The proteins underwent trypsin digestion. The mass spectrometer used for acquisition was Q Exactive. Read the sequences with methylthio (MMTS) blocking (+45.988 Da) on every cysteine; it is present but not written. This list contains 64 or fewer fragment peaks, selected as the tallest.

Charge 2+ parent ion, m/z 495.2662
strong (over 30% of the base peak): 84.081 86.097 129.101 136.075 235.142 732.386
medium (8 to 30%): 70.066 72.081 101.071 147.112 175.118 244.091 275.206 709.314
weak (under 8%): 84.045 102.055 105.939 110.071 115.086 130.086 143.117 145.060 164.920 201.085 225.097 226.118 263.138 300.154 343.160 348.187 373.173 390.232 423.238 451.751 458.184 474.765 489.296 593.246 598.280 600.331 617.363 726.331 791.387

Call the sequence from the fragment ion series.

A neutral mass of 988.518 Da follows from the precursor at m/z 495.2662 with charge 2+.

y series, read from the C-terminus, starting from water plus a proton (19.018):
y1 147.112: +128.094 = K
y2 275.206: +128.094 = K
y3 390.232: +115.026 = D
y4 489.296: +99.064 = V
y5 617.363: +128.067 = Q
y6 732.386: +115.023 = D
Taking the last y ion from MH+ leaves 257.14 = a gap, perhaps E + K, or R + T

In the b series, reading runs from the N-terminus and begins at a proton (1.007):
b2 145.060: +144.053 = a gap, perhaps G + S
b4 373.173: +228.113 = a gap, perhaps D + L/I, or E + V, or M + P

From b 145.060, y 732.386 and the neutral mass: 113.09 = L/I

These singly charged ions give only part of the sequence: [gap 144.053]LDQVDKK. Leu and Ile weigh the same, so both are written L.

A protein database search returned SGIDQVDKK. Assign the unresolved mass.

- SG: calculated 144.053, observed 144.053
Its calculated mass is 988.519 Da, and the precursor gives 988.518.

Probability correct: 0.99
Assigned peaks: Imm-V 72.081, Imm-Q-17 84.045, Imm-K-17 84.081, Imm-L/I 86.097, Imm-Q 101.071, y1-18 129.101, y1-17 130.086, b2 145.060, y1 147.112, internal DQ 244.091, y2 275.206, internal DQV 343.160, b4 373.173, y3 390.232, y7^2+ 423.238, y8^2+ 451.751, internal DQVD 458.184, y4 489.296, y5-17 600.331, y5 617.363, y6 732.386